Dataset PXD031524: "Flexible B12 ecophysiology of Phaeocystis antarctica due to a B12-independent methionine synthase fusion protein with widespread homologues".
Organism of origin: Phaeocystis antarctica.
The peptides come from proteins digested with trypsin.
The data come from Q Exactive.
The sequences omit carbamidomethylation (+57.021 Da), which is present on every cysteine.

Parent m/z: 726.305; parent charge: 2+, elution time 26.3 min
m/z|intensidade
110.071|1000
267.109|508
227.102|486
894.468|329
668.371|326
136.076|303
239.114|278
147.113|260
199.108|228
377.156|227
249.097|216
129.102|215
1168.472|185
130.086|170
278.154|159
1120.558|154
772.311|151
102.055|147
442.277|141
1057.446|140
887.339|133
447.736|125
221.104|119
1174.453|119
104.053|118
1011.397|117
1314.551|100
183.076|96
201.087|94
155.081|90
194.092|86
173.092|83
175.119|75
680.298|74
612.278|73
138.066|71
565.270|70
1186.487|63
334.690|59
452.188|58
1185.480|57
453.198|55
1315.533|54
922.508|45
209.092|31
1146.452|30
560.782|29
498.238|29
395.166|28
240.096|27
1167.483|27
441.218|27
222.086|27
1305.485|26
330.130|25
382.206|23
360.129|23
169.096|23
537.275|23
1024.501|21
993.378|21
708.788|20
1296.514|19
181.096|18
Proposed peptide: HEQGIDCGGGYMK (very high, 99%)
Elemental formula: C59H90N18O21S2; Monoisotopic mass: 1450.5969 Da; Intensity explained: 62%; Cleavages seen: 11 of 12; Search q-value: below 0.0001; Species: Phaeocystis antarctica; Precursor neutral mass: 1450.595 Da
Interpreted peaks:
  110.071 H immonium
  267.109 b2
  136.076 Y immonium
  239.114 a2
  147.113 y1
  377.156 b3-H2O
  249.097 b2-H2O
  129.102 y1-H2O
  1168.472 y11-NH3
  130.086 y1-NH3
  278.154 y2
  772.311 y7
  102.055 E immonium
  1057.446 y10
  887.339 y8
  1174.453 b11
  104.053 M immonium
  1011.397 b10
  1314.551 y12
  680.298 b6
  612.278 y6
  565.270 b5
  452.188 b4
  498.238 y4
  395.166 b3
  1167.483 y11-H2O
  441.218 y3
  1305.485 b12
  537.275 a5
  993.378 b10-H2O
  1296.514 y12-H2O